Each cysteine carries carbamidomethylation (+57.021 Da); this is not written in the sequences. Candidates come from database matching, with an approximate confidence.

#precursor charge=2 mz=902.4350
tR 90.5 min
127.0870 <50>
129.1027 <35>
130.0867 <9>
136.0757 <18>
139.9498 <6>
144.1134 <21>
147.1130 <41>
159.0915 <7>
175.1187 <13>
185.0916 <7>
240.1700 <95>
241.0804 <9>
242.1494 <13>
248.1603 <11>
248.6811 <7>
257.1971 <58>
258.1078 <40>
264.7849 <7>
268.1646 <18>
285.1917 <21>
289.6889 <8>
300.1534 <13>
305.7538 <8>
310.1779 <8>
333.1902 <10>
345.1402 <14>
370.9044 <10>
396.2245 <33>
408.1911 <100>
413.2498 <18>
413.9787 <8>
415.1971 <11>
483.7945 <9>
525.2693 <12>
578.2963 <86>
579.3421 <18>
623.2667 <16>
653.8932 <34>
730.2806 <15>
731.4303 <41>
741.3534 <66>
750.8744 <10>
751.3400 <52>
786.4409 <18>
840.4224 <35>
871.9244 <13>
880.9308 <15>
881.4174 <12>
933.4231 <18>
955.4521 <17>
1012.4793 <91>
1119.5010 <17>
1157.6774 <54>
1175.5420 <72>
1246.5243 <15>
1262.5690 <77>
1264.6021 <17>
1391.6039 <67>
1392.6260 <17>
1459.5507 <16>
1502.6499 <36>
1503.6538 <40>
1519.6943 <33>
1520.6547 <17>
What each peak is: 147.11 y1 +K, 248.16 y2 +T, 408.19 y3 +C, 578.30 y5 +GI, 741.35 y6 +Y, 840.42 y7 +V, 955.45 y8 +D, 1012.48 y9 +G, 1175.54 y10 +Y, 1262.57 y11 +S, 1391.60 y12 +E, 1519.69 y13 +Q, 285.19 b2 +[Carbamyl]-KI, 413.25 b3 +Q, 129.10 y1-H2O, 130.09 y1-NH3, 623.27 y11-NH3²⁺, 1502.65 y13-NH3, 751.34 y13-H2O²⁺, 268.16 b2-NH3, 396.22 b3-NH3, 525.27 b4-NH3, 144.11 a1, 257.20 a2, 242.15 internal IQ, 258.11 internal QE, 345.14 internal QES, 136.08 imm Y, 1503.65 y13-NH3 13C
Likeliest peptide: [Carbamyl]-KIQESYGDVYGICTK - almost certain
Modified residues: carbamylation on the N-terminus
Molecular formula: C78H122N20O27S
Share of listed intensity explained: 65%
Protein's organism: Homo sapiens
Observed mass: 1802.855 Da
Order not shown by the fragments: K1-I2, G11-I12

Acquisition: Sample origin: Homo sapiens. The sample: strain: LoVo. The proteins underwent trypsin digestion. Peptides were fragmented with HCD.